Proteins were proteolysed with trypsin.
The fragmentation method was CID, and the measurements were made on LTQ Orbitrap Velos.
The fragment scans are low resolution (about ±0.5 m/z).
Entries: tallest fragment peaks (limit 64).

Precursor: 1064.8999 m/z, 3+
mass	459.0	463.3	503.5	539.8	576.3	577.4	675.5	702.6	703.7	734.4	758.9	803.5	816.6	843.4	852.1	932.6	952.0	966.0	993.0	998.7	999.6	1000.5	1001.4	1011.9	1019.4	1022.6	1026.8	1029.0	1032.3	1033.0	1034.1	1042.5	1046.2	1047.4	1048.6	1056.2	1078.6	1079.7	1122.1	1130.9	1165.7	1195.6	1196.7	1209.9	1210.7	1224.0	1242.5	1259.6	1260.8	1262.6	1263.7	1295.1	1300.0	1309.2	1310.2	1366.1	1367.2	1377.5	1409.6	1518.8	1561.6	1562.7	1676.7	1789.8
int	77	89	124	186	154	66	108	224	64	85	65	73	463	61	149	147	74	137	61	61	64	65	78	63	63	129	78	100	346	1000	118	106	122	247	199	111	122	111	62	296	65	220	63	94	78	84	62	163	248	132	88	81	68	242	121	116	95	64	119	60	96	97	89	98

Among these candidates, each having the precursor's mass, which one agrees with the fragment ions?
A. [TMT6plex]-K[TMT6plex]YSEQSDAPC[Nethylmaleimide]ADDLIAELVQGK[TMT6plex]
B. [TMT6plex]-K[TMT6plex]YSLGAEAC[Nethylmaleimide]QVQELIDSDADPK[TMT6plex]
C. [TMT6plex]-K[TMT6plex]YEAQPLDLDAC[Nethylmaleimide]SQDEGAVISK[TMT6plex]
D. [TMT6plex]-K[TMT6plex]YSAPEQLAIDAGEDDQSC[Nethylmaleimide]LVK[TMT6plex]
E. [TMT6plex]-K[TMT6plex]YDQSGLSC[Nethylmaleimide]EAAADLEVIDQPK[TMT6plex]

Choice C, [TMT6plex]-K[TMT6plex]YEAQPLDLDAC[Nethylmaleimide]SQDEGAVISK[TMT6plex].

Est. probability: 99%
Labelled peaks: 816.6 b10 2+, 1130.9 b15 2+, 1260.8 a7, 1047.4 y8, 1309.2 b19 2+, 702.6 b8 2+, 1195.6 b16 2+, 1048.6 y8 13C, 539.8 b5 2+, 1259.6 b18 2+, 576.3 y3, 852.1 b11 2+, 932.6 y7, 966.0 b12 2+, 1262.6 y10, 1078.6 b5, 1409.6 b21 2+, 1366.1 b20 2+, 675.5 y4, 1789.8 y14, 1562.7 y12 13C, 1561.6 y12, 1676.7 y13, 463.3 y2, 1263.7 y10 13C, 1224.0 b17 2+, 1295.1 y21-NH3 2+ or y21-H2O 2+, 803.5 y6, 577.4 y3 13C, 758.9 b9 2+